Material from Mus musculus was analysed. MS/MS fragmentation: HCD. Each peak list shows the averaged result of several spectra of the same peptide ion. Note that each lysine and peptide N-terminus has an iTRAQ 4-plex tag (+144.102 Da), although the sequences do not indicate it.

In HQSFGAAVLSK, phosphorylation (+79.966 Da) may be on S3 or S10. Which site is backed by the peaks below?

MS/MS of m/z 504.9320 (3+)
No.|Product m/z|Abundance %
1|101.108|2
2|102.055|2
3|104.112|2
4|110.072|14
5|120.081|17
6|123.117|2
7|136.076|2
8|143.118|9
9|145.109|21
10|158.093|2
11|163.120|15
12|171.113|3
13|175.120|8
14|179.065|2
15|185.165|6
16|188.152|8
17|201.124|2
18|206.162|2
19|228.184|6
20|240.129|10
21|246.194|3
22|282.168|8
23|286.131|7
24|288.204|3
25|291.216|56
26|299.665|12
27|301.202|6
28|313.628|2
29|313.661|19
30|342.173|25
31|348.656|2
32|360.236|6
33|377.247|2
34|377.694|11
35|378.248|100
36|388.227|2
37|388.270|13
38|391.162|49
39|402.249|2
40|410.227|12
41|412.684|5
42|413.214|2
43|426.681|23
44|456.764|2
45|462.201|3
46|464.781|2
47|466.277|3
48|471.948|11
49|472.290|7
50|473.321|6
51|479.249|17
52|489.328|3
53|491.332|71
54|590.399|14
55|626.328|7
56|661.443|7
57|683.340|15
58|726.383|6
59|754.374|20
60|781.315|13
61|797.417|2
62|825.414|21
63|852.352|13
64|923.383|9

Modification site S3, peptide HQS(ph)FGAAVLSK. When tested against y_2 at 378.248, b_5 2+ at 391.162 and y_3 at 491.332, the placement at S3 holds and the placement at S10 does not.

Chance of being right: 99%
Peak identities:
mz,ion
110.072,imm H
120.081,imm F
143.118,int(AV-CO)
145.109,whole tag
171.113,int(AV)
201.124,int(LS)
240.129,b_3-H3PO4 2+
282.168,b_1
291.216,y_1
313.661,b_4-H3PO4 2+
342.173,b_5-H3PO4 2+
360.236,y_2-H2O
377.694,b_6-H3PO4 2+
378.248,y_2
391.162,b_5 2+
410.227,b_2
413.214,b_7-H3PO4 2+
426.681,b_6 2+
462.201,b_7 2+
473.321,y_3-H2O
479.249,b_3-H3PO4
491.332,y_3
590.399,y_4
626.328,b_4-H3PO4
661.443,y_5
683.340,b_5-H3PO4
754.374,b_6-H3PO4
781.315,b_5
825.414,b_7-H3PO4
852.352,b_6
923.383,b_7